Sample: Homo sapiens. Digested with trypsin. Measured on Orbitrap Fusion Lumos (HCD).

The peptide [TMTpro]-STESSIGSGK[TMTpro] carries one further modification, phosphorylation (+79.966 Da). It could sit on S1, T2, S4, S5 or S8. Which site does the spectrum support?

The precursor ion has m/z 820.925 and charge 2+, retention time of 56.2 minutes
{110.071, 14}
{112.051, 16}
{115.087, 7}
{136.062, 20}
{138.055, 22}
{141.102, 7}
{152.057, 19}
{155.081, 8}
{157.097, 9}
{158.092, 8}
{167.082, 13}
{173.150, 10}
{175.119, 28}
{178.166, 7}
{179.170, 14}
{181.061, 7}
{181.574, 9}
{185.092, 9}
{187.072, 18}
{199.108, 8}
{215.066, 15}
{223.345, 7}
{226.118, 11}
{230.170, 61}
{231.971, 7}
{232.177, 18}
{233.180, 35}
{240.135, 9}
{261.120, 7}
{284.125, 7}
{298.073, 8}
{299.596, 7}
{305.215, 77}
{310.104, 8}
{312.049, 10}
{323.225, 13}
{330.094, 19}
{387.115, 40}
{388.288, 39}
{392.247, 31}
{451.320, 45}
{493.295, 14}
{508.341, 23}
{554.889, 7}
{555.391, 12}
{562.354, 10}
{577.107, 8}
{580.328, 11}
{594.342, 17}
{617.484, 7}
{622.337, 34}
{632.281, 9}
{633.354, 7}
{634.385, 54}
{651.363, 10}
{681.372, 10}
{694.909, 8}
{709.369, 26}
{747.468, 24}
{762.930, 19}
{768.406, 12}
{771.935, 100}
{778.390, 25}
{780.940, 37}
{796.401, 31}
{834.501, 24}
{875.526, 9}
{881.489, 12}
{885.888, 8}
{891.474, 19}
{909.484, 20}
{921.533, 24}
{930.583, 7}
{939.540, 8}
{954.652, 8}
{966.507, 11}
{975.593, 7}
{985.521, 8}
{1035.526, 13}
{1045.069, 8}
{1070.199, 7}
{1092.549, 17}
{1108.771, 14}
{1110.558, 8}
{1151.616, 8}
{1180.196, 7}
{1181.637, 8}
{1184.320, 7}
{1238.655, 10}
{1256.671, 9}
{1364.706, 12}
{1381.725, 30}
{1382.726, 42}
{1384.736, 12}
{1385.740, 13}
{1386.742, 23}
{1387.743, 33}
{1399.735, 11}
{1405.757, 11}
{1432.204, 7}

site: S8 | peptide: [TMTpro]-STESSIGS[Phospho]GK[TMTpro]. There is a fit between b5 at 796.401, b6 at 909.484 and b7 at 966.507 and S8, and none between b5 at 796.401, b6 at 909.484 and b7 at 966.507 and S5. Modification at S8 explains b4 at 709.369, b5 at 796.401 and b6 at 909.484; modification at S4 does not. Checked against b3 at 622.337, b4 at 709.369 and b5 at 796.401: S8 fits, no fit for T2.

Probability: 99%
Ions assigned: 771.935 = precursor-H3PO4^2, 305.215 = intact tag, 634.385 = y4-H3PO4, 451.320 = y1, 622.337 = b3, 796.401 = b5, 392.247 = b1, 709.369 = b4, 778.390 = b5-H2O, 834.501 = y6-H3PO4, 747.468 = y5-H3PO4, 921.533 = y7-H3PO4, 508.341 = y2, 909.484 = b6, 891.474 = b6-H2O, 1092.549 = b9-H3PO4, 594.342 = a3, 493.295 = b2, 1035.526 = b8-H3PO4, 768.406 = a5, 881.489 = a6, 966.507 = b7, 681.372 = a4, 1151.616 = y9-H3PO4